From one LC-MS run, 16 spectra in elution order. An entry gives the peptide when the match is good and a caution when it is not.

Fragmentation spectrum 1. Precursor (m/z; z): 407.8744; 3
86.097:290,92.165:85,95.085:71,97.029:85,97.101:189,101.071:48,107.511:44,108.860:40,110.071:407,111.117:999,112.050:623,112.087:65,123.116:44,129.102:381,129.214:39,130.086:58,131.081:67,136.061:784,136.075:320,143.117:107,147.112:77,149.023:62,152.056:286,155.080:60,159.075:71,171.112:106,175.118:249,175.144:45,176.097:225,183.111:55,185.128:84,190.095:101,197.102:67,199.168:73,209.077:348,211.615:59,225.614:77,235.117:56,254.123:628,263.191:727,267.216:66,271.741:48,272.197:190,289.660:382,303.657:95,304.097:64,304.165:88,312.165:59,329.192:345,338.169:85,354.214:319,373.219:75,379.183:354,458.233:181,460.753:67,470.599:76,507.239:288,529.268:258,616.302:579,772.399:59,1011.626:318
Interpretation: [+27.9949]-RGHAGVSAEGPR
Match confidence: 0.80
Close rivals: something unlisted, 0.20
Fragment annotation: 110.07: immonium H | 112.09: immonium R-NH3 | 175.12: y1 | 190.10: b3^2+ | 225.61: b4^2+ | 254.12: b5^2+ | 303.66: b6^2+ | 312.17: y3-NH3 | 329.19: y3 | 338.17: b7-H2O^2+ | 379.18: b3 | 458.23: y4 | 507.24: b5 | 529.27: y5 | 616.30: y6 | 772.40: y8

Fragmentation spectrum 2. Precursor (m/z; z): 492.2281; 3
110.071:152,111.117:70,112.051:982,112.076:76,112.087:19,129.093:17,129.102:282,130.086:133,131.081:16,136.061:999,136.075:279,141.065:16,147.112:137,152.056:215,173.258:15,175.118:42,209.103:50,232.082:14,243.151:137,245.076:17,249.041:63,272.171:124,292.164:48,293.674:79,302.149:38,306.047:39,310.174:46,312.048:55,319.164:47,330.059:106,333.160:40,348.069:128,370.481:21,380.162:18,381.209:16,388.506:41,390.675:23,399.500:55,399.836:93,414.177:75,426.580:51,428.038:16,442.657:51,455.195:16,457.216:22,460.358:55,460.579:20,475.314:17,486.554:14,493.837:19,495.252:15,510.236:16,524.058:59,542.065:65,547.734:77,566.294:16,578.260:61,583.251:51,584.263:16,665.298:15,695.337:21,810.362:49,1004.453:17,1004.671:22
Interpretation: [+27.9949]-KYHAHDEANAYK
Match confidence: 0.60
Close rivals: K[+27.9949]YHAHDEANAYK, 0.15; something unlisted, 0.25
Fragment annotation (best match): 110.07: immonium H | 129.10: a1 | 130.09: y1-NH3 | 136.08: immonium Y | 147.11: y1 | 292.16: a2 | 302.15: b2-H2O | 310.17: y2 | 333.16: b5^2+ | 381.21: y3 | 390.68: b6^2+ | 455.20: b7^2+ | 457.22: b3 | 486.55: precursor-NH3^3+ | 495.25: y4 | 510.24: b4-H2O | 547.73: b9^2+ | 566.29: y5 | 578.26: y10^2+ | 583.25: b10^2+ | 695.34: y6 | 810.36: y7

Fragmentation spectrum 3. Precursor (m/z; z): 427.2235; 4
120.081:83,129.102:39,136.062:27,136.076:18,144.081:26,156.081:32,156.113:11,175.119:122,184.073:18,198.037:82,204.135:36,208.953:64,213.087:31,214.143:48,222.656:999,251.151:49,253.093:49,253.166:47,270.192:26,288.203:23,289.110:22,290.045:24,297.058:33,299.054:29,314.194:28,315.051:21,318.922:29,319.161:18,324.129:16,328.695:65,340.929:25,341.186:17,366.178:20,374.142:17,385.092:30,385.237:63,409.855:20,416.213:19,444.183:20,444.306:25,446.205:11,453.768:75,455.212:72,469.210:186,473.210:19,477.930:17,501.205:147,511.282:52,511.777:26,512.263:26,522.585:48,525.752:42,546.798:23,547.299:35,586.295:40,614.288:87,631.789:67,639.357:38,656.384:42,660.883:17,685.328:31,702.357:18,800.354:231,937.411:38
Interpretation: [+27.9949]-SGRDGLADHLPDLRR
Match confidence: 0.80
Close rivals: something unlisted, 0.20
Fragment annotation: 175.12: y1 | 213.09: internal PD | 214.14: y3-NH3^2+ | 222.66: y3^2+ | 251.15: internal HL | 253.09: internal DH | 270.19: internal LR | 314.19: y2-NH3 | 324.13: internal ADH | 328.70: y5^2+ | 341.19: y8^3+ | 366.18: internal DHL | 385.24: y6^2+ | 444.18: b4 | 444.31: y3 | 453.77: y7^2+ | 469.21: b9^2+ | 473.21: a5 | 501.21: b5 | 511.28: y8^2+ | 525.75: b10^2+ | 546.80: y9^2+ | 586.30: a6 | 614.29: b6 | 631.79: b12^2+ | 639.36: y5-NH3 | 656.38: y5 | 685.33: b7 | 800.35: b8 | 937.41: b9

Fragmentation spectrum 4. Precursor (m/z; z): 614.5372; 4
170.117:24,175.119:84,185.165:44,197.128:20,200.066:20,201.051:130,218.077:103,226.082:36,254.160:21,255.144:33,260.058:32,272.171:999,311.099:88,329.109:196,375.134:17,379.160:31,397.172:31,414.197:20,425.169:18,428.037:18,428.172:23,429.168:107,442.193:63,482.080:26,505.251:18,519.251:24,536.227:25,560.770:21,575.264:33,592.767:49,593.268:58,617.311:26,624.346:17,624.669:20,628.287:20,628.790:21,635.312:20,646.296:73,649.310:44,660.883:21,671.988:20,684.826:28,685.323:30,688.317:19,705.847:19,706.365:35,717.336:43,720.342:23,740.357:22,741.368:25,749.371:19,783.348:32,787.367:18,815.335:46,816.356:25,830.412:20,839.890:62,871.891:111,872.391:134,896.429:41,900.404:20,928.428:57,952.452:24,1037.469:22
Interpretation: [+27.9949]-GDQIITGYRDHGHM[+15.9949]LAAGMDPR
Match confidence: 0.85
Close rivals: something unlisted, 0.15
Modifications: formylation on the N-terminus and oxidation on M14; Elemental formula: C102H159N33O34S2; Organism: Caulobacter vibrioides
Fragment annotation: 175.12: y1 | 201.05: b2 | 254.16: y2-H2O | 255.14: y2-NH3 | 272.17: y2 | 311.10: b3-H2O | 329.11: b3 | 375.13: internal AGMD | 414.20: a4 | 425.17: b4-NH3 | 442.19: b4 | 575.26: y5 | 628.29: y6-H2O | 646.30: y6 | 671.99: y18^3+ | 717.34: y7 | 830.41: y8 | 871.89: y15^2+ | 872.39: y15^2+ isotope | 896.43: b16-H2O^2+ | 900.40: y16^2+

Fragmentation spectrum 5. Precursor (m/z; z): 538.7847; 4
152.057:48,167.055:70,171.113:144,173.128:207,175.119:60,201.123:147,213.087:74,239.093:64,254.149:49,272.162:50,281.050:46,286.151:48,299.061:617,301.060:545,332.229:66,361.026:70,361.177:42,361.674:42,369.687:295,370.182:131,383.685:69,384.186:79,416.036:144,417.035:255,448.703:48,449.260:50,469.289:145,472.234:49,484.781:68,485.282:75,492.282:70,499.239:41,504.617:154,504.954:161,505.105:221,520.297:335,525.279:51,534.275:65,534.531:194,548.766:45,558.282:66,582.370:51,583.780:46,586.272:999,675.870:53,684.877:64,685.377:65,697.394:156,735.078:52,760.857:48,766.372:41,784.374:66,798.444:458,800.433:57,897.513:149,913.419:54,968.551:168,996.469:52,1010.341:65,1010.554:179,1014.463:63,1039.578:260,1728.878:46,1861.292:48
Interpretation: [+27.9949]-TRWNPTETVAAVTDLHGKK
Match confidence: 0.85
Close rivals: something unlisted, 0.15
Modifications: formylation on the N-terminus; Elemental formula: C94H150N28O30; Organism: Caulobacter vibrioides
Fragment annotation: 171.11: internal VA | 173.13: internal TV-CO | 201.12: internal TV | 254.15: internal TVA-H2O | 272.16: internal TVA | 286.15: b2 | 332.23: y3 | 383.69: b6-H2O^2+ | 448.70: b7-NH3^2+ | 449.26: y8^2+ | 469.29: y4 | 472.23: b3 | 484.78: y9^2+ | 485.28: y9^2+ isotope | 520.30: y10^2+ | 534.28: precursor-H2O^4+ | 534.53: precursor-NH3^4+ | 558.28: a4 | 582.37: y5 | 583.78: b10-H2O^2+ | 586.27: b4 | 675.87: y13-H2O^2+ | 684.88: y13^2+ | 685.38: y13^2+ isotope | 697.39: y6 | 766.37: b6-H2O | 784.37: b6 | 798.44: y7 | 897.51: y8 | 913.42: b7 | 968.55: y9 | 1014.46: b8 | 1039.58: y10

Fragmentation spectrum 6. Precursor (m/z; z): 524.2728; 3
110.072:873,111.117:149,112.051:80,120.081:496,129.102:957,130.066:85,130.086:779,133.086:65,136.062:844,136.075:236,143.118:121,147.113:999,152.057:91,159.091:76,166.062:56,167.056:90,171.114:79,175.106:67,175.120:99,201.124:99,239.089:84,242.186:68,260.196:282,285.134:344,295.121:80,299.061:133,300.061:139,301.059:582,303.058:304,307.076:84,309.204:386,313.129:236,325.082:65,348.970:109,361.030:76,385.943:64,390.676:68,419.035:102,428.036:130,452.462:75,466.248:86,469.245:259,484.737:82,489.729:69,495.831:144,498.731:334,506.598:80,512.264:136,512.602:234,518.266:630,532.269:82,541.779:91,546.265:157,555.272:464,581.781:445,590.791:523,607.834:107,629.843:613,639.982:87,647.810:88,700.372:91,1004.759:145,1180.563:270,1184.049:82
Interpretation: [+27.9949]-FHTERPEALAMLK
Match confidence: 0.80
Close rivals: something unlisted, 0.20
Fragment annotation: 110.07: immonium H | 120.08: immonium F | 129.10: y1-H2O | 130.09: y1-NH3 | 147.11: y1 | 242.19: y2-H2O | 260.20: y2 | 285.13: a2 | 295.12: b2-H2O | 313.13: b2 | 489.73: b8-H2O^2+ | 498.73: b8^2+ | 518.27: precursor-H2O^3+ | 546.27: b9-H2O^2+ | 555.27: b9^2+ | 581.78: b10-H2O^2+ | 590.79: b10^2+ | 629.84: y11^2+ | 1180.56: b10

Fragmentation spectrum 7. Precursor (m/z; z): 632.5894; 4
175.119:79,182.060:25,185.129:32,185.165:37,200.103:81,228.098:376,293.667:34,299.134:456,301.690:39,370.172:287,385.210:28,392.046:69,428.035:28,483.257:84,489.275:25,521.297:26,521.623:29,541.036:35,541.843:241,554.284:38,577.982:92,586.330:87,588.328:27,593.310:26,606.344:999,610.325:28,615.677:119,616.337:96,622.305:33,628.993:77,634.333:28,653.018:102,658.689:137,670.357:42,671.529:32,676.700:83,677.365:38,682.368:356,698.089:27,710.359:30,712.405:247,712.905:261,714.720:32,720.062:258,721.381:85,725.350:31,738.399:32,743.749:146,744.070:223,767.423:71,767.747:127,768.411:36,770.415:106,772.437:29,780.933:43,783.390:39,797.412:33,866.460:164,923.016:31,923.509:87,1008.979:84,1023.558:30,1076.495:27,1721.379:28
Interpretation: [+27.9949]-GAAAALAELGNHPEDGKPIRVLSGR
Match confidence: 0.40
Close rivals: something unlisted, 0.60
Fragment annotation: 175.12: y1 | 185.13: internal AL | 200.10: a3 | 228.10: b3 | 299.13: b4 | 370.17: b5 | 385.21: internal ALAE | 483.26: b6 | 541.84: y10^2+ | 577.98: y16^3+ | 615.68: y17^3+ | 658.69: y18^3+ | 682.37: y19^3+ | 712.41: y13^2+ | 712.91: y13^2+ isotope | 720.06: y20^3+ | 743.75: y21^3+ | 767.42: y22^3+ | 780.93: y14^2+ | 866.46: y16^2+ | 923.02: y17^2+

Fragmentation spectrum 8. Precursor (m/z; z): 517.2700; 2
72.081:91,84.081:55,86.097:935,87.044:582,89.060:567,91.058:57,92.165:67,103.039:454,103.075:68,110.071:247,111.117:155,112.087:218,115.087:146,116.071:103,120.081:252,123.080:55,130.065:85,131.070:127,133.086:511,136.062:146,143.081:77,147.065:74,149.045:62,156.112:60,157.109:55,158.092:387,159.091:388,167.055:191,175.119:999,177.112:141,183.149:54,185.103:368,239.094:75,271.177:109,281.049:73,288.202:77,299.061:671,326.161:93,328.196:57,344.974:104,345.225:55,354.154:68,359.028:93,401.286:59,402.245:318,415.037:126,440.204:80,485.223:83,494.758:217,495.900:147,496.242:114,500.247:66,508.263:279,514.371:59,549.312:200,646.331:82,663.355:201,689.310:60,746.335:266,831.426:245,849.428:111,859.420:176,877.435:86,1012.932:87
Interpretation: [+27.9949]-RWNFGGLR
Match confidence: 0.85
Close rivals: something unlisted, 0.15
Modifications: formylation on the N-terminus; Elemental formula: C47H68N16O11; Organism: Caulobacter vibrioides
Fragment annotation: 86.10: immonium L/I | 112.09: immonium R-NH3 | 120.08: immonium F | 157.11: a1 | 158.09: y1-NH3 | 159.09: immonium W | 175.12: y1 | 185.10: b1 | 271.18: y2-NH3 | 288.20: y2 | 328.20: y3-NH3 | 345.23: y3 | 354.15: b2-NH3 | 402.25: y4 | 485.22: b3 | 508.26: precursor-H2O^2+ | 549.31: y5 | 646.33: y6-NH3 | 663.36: y6 | 689.31: b5 | 746.34: b6 | 831.43: a7 | 849.43: y7 | 859.42: b7

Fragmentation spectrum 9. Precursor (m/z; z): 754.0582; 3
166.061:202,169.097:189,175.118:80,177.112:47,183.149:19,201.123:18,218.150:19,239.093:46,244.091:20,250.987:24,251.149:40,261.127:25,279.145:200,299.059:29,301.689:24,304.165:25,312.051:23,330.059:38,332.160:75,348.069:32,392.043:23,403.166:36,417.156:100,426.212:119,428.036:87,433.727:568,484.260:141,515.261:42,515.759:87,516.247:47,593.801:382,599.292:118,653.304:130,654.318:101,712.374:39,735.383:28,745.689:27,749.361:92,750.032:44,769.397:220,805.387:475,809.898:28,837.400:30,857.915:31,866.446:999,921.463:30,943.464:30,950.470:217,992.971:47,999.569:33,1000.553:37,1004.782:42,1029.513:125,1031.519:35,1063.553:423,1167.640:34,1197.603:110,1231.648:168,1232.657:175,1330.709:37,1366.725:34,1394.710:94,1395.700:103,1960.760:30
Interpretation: [+27.9949]-M[+15.9949]LNIHPSLLPAYPGLDTHAR
Match confidence: 0.40
Close rivals: something unlisted, 0.60
Fragment annotation: 169.10: internal PA | 175.12: y1 | 201.12: internal SL | 251.15: internal IH | 261.13: a2 | 332.16: internal PAY | 403.17: b3 | 433.73: y8^2+ | 484.26: y4 | 515.26: y9^2+ | 516.25: b4 | 599.29: y5 | 653.30: b5 | 712.37: y6 | 769.40: y7 | 837.40: b7 | 866.45: y8 | 950.47: b8 | 1029.51: y9 | 1063.55: b9 | 1197.60: y11 | 1231.65: b11 | 1232.66: b11 isotope | 1330.71: b12-CH4SO | 1366.73: a12 | 1394.71: b12

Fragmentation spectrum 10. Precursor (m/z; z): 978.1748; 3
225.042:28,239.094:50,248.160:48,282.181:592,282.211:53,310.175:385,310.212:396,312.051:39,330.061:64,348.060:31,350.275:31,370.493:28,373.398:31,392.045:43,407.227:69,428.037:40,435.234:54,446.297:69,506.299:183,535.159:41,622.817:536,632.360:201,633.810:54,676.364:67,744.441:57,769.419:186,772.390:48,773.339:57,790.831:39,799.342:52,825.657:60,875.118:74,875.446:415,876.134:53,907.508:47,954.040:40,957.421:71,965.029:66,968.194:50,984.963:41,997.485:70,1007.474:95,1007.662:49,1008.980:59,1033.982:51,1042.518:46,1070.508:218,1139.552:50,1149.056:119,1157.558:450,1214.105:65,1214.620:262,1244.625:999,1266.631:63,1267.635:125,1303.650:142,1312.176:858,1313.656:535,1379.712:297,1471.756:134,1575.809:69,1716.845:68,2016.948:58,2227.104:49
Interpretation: [+27.9949]-APIPVLPTVHYNMGGIPTNYHGEVVTK
Match confidence: 0.85
Close rivals: something unlisted, 0.15
Modifications: formylation on the N-terminus; Elemental formula: C134H206N34O38S; Organism: Caulobacter vibrioides
Fragment annotation: 248.16: y2 | 282.18: a3 | 310.18: b3 | 310.21: internal IPV | 407.23: b4 | 435.23: internal PTVH | 446.30: y4 | 506.30: b5 | 622.82: y11^2+ | 632.36: y6 | 769.42: y7 | 875.12: y24^3+ | 1008.98: y18^2+ | 1149.06: y21-NH3^2+ | 1157.56: y21^2+ | 1214.11: y22^2+ | 1244.63: y11 | 1303.65: y24-NH3^2+ | 1312.18: y24^2+ | 1471.76: y14 | 1575.81: b15 | 1716.85: y16 | 2016.95: y18

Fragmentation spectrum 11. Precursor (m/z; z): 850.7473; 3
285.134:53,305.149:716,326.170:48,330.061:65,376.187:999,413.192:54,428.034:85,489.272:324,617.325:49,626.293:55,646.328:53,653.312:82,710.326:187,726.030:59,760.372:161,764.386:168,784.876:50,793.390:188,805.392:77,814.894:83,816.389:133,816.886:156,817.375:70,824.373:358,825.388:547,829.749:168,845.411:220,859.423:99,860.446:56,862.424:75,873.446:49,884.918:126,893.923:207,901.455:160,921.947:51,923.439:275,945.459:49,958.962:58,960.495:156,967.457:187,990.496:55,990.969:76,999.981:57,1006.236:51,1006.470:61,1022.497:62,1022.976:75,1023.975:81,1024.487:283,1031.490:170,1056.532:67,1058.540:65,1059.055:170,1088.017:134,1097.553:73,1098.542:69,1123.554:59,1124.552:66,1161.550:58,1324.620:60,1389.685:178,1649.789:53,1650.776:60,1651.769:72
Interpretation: [+27.9949]-IYALQFHPEVYHTVNGPAM[+15.9949]YR
Match confidence: 0.85
Close rivals: something unlisted, 0.15
Modifications: formylation on the N-terminus and oxidation on M19; Elemental formula: C118H168N30O32S; Organism: Caulobacter vibrioides
Fragment annotation: 285.13: internal FH | 305.15: b2 | 326.17: internal PEV | 376.19: b3 | 413.19: internal QFH | 489.27: b4 | 617.33: b5 | 626.29: internal PEVYH | 646.33: y6-CH4SO | 653.31: y5 | 710.33: y6 | 760.37: y7-CH4SO | 764.39: b6 | 793.39: y14-CH4SO^2+ | 805.39: b13-H2O^2+ | 816.39: y14-H2O^2+ | 816.89: y14-NH3^2+ | 824.37: y7 | 825.39: y14^2+ | 884.92: y15-H2O^2+ | 893.92: y15^2+ | 901.46: b7 | 923.44: y8 | 960.50: y9-CH4SO | 967.46: y16^2+ | 1006.47: y9-H2O | 1022.50: y17-H2O^2+ | 1022.98: y17-NH3^2+ | 1024.49: y9 | 1031.49: y17^2+ | 1088.02: y18^2+ | 1097.55: y10-CH4SO | 1123.55: y19^2+ | 1161.55: y10 | 1324.62: y11 | 1389.69: b11 | 1649.79: y14

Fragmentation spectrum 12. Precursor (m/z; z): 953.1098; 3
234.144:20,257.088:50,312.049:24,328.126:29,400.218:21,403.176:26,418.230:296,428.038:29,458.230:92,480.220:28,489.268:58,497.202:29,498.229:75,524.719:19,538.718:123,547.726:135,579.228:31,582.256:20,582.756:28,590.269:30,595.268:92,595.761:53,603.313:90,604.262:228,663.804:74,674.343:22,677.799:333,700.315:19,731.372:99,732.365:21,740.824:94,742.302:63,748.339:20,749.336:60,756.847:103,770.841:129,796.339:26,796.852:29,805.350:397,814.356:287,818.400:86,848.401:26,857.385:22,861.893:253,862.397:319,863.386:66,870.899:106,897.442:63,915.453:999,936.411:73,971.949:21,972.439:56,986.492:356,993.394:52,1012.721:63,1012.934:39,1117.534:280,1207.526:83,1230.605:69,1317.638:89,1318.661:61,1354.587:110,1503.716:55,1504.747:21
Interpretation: [+27.9949]-NNAGGHYNHTLFWSLMAPSGAGGAPSSK
Match confidence: 0.85
Close rivals: something unlisted, 0.15
Modifications: formylation on the N-terminus; Elemental formula: C125H181N37O39S; Organism: Caulobacter vibrioides
Fragment annotation: 234.14: y2 | 257.09: b2 | 328.13: b3 | 400.22: y4-H2O | 418.23: y4 | 458.23: y11^2+ | 489.27: y5 | 497.20: b9^2+ | 538.72: b10-H2O^2+ | 547.73: b10^2+ | 579.23: b6 | 595.27: b11-H2O^2+ | 595.76: b11-NH3^2+ | 603.31: y7 | 604.26: b11^2+ | 674.34: y8 | 677.80: b12^2+ | 731.37: y9 | 742.30: b7 | 770.84: b13^2+ | 805.35: b14-H2O^2+ | 814.36: b14^2+ | 818.40: y10 | 861.89: b15-H2O^2+ | 862.40: b15-NH3^2+ | 870.90: b15^2+ | 897.44: y11-H2O | 915.45: y11 | 936.41: b16^2+ | 971.95: b17^2+ | 986.49: y12 | 993.39: b9 | 1117.53: y13 | 1207.53: b11 | 1230.61: y14 | 1317.64: y15 | 1354.59: b12 | 1503.72: y16

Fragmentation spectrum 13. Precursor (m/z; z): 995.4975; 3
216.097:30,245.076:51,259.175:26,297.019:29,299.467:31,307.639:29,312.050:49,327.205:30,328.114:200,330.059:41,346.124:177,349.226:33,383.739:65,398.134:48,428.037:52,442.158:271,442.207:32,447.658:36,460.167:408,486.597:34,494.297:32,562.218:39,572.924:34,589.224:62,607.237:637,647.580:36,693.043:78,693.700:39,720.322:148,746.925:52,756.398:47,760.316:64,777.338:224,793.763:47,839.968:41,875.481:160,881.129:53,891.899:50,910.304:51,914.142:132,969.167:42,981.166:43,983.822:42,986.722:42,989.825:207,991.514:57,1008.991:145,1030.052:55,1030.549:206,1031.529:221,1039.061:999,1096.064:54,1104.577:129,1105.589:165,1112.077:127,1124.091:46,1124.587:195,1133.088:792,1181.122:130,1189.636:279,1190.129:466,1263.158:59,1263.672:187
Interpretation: [+27.9949]-TDTNFLGMPTEAWGVSNNVRPGLRAPR
Match confidence: 0.40
Close rivals: something unlisted, 0.60
Fragment annotation: 216.10: internal TN | 245.08: b2 | 328.11: b3-H2O | 346.12: b3 | 383.74: y7^2+ | 442.16: b4-H2O | 460.17: b4 | 589.22: b5-H2O | 607.24: b5 | 720.32: b6 | 746.93: y14^2+ | 760.32: b7-NH3 | 777.34: b7 | 839.97: y15^2+ | 875.48: y16^2+ | 914.14: y25^3+ | 989.83: precursor-NH3^3+ | 1030.05: y19-H2O^2+ | 1030.55: y19-NH3^2+ | 1039.06: y19^2+ | 1096.06: y20-NH3^2+ | 1104.58: y20^2+ | 1124.09: y21-H2O^2+ | 1124.59: y21-NH3^2+ | 1133.09: y21^2+ | 1181.12: y22-NH3^2+ | 1189.64: y22^2+ | 1190.13: y22^2+ isotope | 1263.16: y23^2+

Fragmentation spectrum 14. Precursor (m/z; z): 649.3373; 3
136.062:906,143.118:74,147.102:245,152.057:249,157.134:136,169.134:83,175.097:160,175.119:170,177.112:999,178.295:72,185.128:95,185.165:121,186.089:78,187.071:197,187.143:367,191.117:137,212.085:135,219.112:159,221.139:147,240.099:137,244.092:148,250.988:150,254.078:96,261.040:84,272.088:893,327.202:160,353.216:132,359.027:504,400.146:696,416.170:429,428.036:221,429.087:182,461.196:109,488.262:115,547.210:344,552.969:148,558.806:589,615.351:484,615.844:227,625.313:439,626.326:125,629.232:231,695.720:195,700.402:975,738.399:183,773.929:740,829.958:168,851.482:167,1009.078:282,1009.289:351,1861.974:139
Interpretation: [+27.9949]-GGEQFVALGAHLLHQGQR
Match confidence: 0.85
Close rivals: something unlisted, 0.15
Modifications: formylation on the N-terminus; Elemental formula: C85H132N28O25; Organism: Caulobacter vibrioides
Fragment annotation: 157.13: internal AL-CO | 175.12: y1 | 185.13: internal AL | 186.09: internal QG | 187.07: internal GE | 244.09: a3 | 254.08: b3-H2O | 272.09: b3 | 400.15: b4 | 488.26: y4 | 547.21: b5 | 558.81: y10^2+ | 615.35: y11^2+ | 625.31: y5 | 700.40: y13^2+ | 738.40: y6 | 773.93: y14^2+ | 851.48: y7

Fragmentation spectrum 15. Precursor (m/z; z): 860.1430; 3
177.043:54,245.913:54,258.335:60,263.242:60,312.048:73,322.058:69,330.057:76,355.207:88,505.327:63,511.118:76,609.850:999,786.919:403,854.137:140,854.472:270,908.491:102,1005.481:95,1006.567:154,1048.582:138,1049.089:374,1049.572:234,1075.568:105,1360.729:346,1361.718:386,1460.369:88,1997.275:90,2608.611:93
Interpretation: [+27.9949]-IGRQPAILEAPADFGRELSVIAAR
Match confidence: 0.35
Close rivals: something unlisted, 0.65
Fragment annotation: 355.21: b3 | 609.85: y11^2+ | 786.92: y15^2+ | 854.14: precursor-H2O^3+ | 854.47: precursor-NH3^3+ | 1006.57: b9 | 1048.58: y20^2+ | 1360.73: b13

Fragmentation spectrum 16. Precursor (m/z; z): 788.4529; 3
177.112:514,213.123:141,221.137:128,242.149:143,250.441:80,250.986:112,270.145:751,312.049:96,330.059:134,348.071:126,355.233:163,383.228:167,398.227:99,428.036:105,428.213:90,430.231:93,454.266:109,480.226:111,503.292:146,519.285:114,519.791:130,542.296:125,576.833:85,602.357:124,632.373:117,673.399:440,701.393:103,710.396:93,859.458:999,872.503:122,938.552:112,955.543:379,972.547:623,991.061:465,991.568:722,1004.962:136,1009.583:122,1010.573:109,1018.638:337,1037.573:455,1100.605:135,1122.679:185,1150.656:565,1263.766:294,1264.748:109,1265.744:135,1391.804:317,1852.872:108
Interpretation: [+27.9949]-AIGIAANRLELLQIADAVAREK
Match confidence: 0.85
Close rivals: something unlisted, 0.15
Modifications: formylation on the N-terminus; Elemental formula: C103H179N31O32; Organism: Caulobacter vibrioides
Fragment annotation: 213.12: b2 | 242.15: a3 | 270.15: b3 | 355.23: a4 | 383.23: b4 | 398.23: b8^2+ | 428.21: internal QIAD | 430.23: y8^2+ | 454.27: b5 | 503.29: y4 | 519.29: b10^2+ | 519.79: b10^2+ isotope | 542.30: y10-NH3^2+ | 602.36: y5 | 632.37: b12^2+ | 673.40: y6 | 859.46: y8 | 955.54: y17^2+ | 972.55: y9 | 991.06: y18^2+ | 991.57: y18^2+ isotope | 1009.58: a10 | 1037.57: b10 | 1100.61: y10 | 1150.66: b11 | 1391.80: b13

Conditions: Species of origin: Caulobacter vibrioides NA1000. Recorded for this sample: strain: NA1000; material: cells; genotype: wild type; time: exponential phase; medium: PYE; extract: SCX fraction, IMAC phosphopeptide enrichment. Protease: trypsin. The spectra come from Q Exactive, and fragmentation was by HCD.